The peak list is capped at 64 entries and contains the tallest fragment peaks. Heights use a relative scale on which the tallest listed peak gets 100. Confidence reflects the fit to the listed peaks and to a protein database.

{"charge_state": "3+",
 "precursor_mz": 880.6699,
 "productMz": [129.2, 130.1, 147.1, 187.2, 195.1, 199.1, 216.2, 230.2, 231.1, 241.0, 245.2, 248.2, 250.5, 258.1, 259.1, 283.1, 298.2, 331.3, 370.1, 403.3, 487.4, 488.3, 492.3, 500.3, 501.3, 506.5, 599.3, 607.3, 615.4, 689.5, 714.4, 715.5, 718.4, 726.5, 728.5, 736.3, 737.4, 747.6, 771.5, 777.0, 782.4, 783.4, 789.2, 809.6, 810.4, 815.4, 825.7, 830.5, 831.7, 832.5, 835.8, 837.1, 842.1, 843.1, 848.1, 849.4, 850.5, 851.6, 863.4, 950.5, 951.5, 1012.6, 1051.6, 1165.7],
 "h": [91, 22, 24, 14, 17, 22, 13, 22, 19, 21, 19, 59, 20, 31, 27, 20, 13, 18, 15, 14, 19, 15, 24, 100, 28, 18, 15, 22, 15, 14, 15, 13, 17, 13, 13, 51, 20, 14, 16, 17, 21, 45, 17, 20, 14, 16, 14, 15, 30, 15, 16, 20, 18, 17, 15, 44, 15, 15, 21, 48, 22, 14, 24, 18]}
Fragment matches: y1-H2O 129.2, y1 147.1, b2-NH3 199.1, b2 216.2, y2-H2O 230.2, y2 248.2, b3 331.3, b4-H2O 370.1, b5 487.4, y4 492.3, y5 607.3, b6 615.4, b12-H3PO4++ 689.5, y6 736.3, y6 13C 737.4, b14-H2O++ 837.1, y7 849.4, y7 13C 850.5, y8 950.5, y8 13C 951.5, y9 1051.6, y10 1165.7
Best match: KSDGVKES[+79.9663]S[+79.9663]ES[+79.9663]TNTTIEDEDTK
Est. probability: 35%
Not ruled out: KSDGVKESS[+79.9663]ES[+79.9663]T[+79.9663]NTTIEDEDTK, probability 25%; KSDGVKES[+79.9663]SES[+79.9663]T[+79.9663]NTTIEDEDTK, probability 15%; KSDGVKES[+79.9663]S[+79.9663]EST[+79.9663]NTTIEDEDTK, probability 15%
Positional isomers that this scan does not fully resolve.

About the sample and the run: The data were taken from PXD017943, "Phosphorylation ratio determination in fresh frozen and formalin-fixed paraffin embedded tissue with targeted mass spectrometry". The material is from Homo sapiens. Experimental condition: material: fresh frozen brain tissue; clinical group: normal brain. Instrument used: Orbitrap Fusion Lumos. Fragment m/z values are accurate only to about 0.5.